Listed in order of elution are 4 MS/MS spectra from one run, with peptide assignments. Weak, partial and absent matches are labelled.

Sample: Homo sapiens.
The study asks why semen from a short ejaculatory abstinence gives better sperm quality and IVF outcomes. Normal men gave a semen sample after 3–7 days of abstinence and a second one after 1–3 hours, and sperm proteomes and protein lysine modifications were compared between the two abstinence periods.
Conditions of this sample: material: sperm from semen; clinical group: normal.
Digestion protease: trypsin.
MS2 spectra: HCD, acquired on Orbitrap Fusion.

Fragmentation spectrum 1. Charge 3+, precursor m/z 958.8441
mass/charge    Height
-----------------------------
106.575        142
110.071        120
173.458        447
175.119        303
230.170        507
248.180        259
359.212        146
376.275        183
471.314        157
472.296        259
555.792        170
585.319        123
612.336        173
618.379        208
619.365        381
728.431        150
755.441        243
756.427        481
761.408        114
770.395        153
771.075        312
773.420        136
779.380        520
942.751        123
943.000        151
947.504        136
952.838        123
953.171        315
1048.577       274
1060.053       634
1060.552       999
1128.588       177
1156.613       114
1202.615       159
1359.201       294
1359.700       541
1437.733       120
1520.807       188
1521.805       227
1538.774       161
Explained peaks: 175.119 = y1, 779.380 = y7, 1437.733 = y11, 1538.774 = y12, 1060.053 = y17 2+, 1128.588 = y18 2+, 359.212 = b1, 472.296 = b2, 619.365 = b3, 756.427 = b4, 555.792 = b7 2+, 612.336 = b8 2+, 1048.577 = b14 2+, 728.431 = a4, 952.838 = precursor-H2O 3+, 953.171 = precursor-NH3 3+, 110.071 = imm(H), 230.170 = whole tag, 1060.552 = y17 2+ 13C
Best hit: (+229.16)-Q(+0.98)LFHPEQLITGK(+229.16)EDAANNYAR [confident]

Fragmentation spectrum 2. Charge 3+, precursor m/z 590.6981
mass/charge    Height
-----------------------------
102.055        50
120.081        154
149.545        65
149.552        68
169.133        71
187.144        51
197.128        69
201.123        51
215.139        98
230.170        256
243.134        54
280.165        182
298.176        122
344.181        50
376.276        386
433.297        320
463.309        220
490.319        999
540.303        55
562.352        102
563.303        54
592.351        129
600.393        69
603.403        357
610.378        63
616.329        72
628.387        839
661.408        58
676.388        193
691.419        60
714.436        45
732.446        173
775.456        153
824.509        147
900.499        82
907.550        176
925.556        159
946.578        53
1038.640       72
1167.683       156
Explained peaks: 376.276 = y1, 433.297 = y2, 490.319 = y3, 603.403 = y4, 732.446 = y5, 946.578 = y7, 628.387 = b3, 824.509 = b5, 925.556 = b6, 1038.640 = b7, 1167.683 = b8, 714.436 = y5-H2O, 610.378 = b3-H2O, 907.550 = b6-H2O, 600.393 = a3, 169.133 = internal PV-CO, 187.144 = internal TL-CO, 197.128 = internal PV, 201.123 = internal VT, 215.139 = internal TL, 243.134 = internal LE, 280.165 = internal PVT-H2O, 298.176 = internal PVT, 344.181 = internal TLE, 540.303 = internal PVTLE, 102.055 = imm(E), 230.170 = whole tag
Best hit: (+229.16)-GIK(+100.02)PVTLELGGK(+229.16) [probable]

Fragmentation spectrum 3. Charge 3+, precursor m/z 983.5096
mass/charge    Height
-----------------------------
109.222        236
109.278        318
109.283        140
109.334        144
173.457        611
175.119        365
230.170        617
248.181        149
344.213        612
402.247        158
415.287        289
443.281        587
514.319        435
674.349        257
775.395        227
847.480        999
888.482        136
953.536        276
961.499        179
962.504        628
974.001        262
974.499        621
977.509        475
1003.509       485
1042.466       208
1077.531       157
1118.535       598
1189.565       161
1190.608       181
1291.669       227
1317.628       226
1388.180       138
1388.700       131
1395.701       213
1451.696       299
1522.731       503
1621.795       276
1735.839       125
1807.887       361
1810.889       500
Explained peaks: 175.119 = y1, 953.536 = y13 2+, 1042.466 = b6, 977.509 = precursor-NH3 3+, 230.170 = whole tag
Best hit: (+229.16)-FC(+57.02)GWFDAELSEK(+229.16)GTEEAK(+229.16)R with an M+1 precursor [possible]

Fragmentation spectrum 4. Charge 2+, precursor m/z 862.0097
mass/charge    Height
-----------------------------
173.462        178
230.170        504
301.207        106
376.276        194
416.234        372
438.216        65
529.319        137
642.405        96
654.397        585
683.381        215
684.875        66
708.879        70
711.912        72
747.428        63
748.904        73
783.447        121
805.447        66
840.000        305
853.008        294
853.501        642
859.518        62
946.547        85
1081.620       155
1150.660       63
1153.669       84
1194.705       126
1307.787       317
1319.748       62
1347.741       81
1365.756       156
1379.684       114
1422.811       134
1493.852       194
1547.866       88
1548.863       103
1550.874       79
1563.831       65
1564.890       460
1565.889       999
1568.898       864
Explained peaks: none made
Best hit: unknown